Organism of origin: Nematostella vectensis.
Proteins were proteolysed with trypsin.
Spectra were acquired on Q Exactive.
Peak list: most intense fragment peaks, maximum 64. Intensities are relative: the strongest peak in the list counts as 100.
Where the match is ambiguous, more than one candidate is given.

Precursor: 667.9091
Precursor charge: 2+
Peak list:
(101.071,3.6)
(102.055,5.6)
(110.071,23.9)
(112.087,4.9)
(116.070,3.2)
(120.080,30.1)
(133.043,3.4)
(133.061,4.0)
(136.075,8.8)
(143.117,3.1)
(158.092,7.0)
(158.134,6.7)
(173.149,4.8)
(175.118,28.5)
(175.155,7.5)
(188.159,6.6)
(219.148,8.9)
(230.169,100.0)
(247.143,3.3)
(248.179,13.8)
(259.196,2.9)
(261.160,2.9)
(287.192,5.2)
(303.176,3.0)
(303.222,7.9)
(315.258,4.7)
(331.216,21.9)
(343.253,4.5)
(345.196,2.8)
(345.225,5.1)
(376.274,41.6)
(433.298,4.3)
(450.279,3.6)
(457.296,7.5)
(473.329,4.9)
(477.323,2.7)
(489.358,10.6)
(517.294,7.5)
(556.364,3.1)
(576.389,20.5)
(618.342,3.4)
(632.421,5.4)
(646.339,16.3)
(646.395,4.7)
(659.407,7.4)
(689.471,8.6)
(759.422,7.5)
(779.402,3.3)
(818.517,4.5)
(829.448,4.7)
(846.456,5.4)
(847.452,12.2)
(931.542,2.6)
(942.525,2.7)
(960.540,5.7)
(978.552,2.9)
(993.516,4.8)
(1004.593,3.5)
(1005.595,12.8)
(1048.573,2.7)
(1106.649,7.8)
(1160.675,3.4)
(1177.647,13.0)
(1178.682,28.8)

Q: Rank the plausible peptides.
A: [TMT6plex]-TWEISIK[TMT6plex], near certain

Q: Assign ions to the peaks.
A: 376.274 = y1, 489.358 = y2, 576.389 = y3, 689.471 = y4, 818.517 = y5, 1004.593 = y6, 331.216 = b1, 517.294 = b2, 646.339 = b3, 759.422 = b4, 846.456 = b5, 303.222 = a1, 618.342 = a3, 102.055 = E immonium, 230.169 = cleaved tag

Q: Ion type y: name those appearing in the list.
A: y1, y2, y3, y4, y5 and y6.

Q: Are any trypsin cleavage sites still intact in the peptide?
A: There are none.

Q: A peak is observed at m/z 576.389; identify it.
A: m/z 576.389: y3, the last 3 residues (SIK), charge 1+.